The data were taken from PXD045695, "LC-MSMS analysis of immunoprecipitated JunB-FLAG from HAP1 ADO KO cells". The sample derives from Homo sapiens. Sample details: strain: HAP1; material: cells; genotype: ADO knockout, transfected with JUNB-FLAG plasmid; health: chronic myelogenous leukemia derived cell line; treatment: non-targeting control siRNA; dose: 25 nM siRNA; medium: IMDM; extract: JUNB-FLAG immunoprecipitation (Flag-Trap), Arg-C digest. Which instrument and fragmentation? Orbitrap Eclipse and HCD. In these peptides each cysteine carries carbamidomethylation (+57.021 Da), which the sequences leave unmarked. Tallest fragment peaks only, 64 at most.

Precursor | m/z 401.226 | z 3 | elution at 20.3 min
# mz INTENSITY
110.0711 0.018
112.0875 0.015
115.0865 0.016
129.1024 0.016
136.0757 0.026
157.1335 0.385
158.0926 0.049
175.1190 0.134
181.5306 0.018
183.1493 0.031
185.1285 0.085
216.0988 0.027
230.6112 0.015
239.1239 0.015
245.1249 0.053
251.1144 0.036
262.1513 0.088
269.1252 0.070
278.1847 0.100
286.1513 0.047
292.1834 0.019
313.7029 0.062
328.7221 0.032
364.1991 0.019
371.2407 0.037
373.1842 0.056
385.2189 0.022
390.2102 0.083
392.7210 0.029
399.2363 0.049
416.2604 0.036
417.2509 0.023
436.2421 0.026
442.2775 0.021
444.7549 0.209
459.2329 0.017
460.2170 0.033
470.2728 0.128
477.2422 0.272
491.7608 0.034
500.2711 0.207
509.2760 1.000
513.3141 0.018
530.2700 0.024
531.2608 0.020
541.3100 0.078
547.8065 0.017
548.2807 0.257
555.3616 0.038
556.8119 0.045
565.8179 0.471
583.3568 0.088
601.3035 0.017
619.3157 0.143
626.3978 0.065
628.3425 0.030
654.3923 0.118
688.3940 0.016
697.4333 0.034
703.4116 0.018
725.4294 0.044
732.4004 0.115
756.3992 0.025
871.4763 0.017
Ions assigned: 175.1190 = y1 | 262.1513 = y2 | 390.2102 = y3 | 477.2422 = y4 | 239.1239 = y4^2+ | 548.2807 = y5 | 619.3157 = y6 | 732.4004 = y7 | 444.7549 = y8^2+ | 509.2760 = y9^2+ | 565.8179 = y10^2+ | 185.1285 = b2 | 470.2728 = b4 | 583.3568 = b5 | 292.1834 = b5^2+ | 654.3923 = b6 | 725.4294 = b7 | 158.0926 = y1-NH3 | 245.1249 = y2-NH3 | 373.1842 = y3-NH3 | 459.2329 = y4-H2O | 460.2170 = y4-NH3 | 230.6112 = y4-NH3^2+ | 530.2700 = y5-H2O | 601.3035 = y6-H2O | 871.4763 = y8-NH3 | 436.2421 = y8-NH3^2+ | 500.2711 = y9-H2O^2+ | 556.8119 = y10-H2O^2+ | 157.1335 = a2 | 442.2775 = a4 | 555.3616 = a5 | 626.3978 = a6 | 697.4333 = a7 | 216.0988 = SQ internal | 286.1513 = ER internal | 399.2363 = LER internal | 112.0875 = Imm-R-NH3
Peptide call: ALERLAASQSR - 0.99
PTMs: none
Formula: C49H88N18O17
Theoretical neutral mass: 1200.6575 Da
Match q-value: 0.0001
From protein: Insulin-like growth factor-binding protein 4 (IGFBP4, P22692)
Residues: 181-191
Species: Homo sapiens
Order taken from the database: none